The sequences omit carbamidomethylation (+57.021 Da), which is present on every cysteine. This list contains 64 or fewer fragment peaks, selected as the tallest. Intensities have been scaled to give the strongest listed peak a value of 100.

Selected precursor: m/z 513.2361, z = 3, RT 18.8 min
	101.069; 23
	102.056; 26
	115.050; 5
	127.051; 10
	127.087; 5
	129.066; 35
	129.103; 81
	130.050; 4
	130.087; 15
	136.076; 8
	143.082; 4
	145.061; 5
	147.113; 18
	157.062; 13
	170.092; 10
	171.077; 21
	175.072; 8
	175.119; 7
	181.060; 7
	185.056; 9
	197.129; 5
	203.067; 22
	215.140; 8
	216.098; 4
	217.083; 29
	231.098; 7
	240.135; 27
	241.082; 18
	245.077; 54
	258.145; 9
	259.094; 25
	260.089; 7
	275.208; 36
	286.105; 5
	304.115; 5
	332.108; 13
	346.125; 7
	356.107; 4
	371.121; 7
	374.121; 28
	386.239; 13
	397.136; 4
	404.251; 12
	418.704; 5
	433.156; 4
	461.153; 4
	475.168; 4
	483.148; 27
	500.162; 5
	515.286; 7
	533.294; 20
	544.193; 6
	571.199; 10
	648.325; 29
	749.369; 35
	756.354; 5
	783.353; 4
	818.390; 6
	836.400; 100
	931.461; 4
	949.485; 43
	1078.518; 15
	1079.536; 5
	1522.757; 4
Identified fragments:
* 147.113 = y1
* 275.208 = y2
* 404.251 = y3
* 533.294 = y4
* 648.325 = y5
* 749.369 = y6
* 836.400 = y7
* 418.704 = y7²⁺
* 949.485 = y8
* 129.066 = b2
* 216.098 = b3
* 129.103 = y1-H2O
* 130.087 = y1-NH3
* 386.239 = y3-H2O
* 515.286 = y4-H2O
* 258.145 = y4-H2O²⁺
* 818.390 = y7-H2O
* 571.199 = b6-H2O
* 101.069 = a2
* 127.051 = GS-H2O internal
* 145.061 = GS internal
* 175.072 = SD-CO internal
* 185.056 = SD-H2O internal
* 203.067 = SD internal
* 217.083 = TD internal
* 231.098 = EE-CO internal
* 241.082 = EE-H2O internal
* 245.077 = DE internal
* 259.094 = EE internal
* 260.089 = GSD internal
* 286.105 = STD-H2O internal
* 304.115 = STD internal
* 332.108 = SDE internal
* 346.125 = TDE internal
* 356.107 = DEE-H2O internal
* 374.121 = DEE internal
* 433.156 = STDE internal
* 461.153 = SDEE internal
* 475.168 = TDEE internal
* 102.056 = E immonium
Ranked matches:
  AGSDEELSTDEEKK (confidence 99%)
Mods: none
Molecular formula: C61H100N16O30
Explained intensity: 79%
Cleavages seen: 10 of 13
From protein: Chaperone protein HtpG (htpG, A0AA87NRT2)
Residues: 498-511
Observed mass: 1536.686 Da

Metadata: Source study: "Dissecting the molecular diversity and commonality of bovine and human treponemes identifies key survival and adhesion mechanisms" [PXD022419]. Sample details: material: cell pellet. Proteolysis was carried out with trypsin. Acquisition instrument: Q Exactive.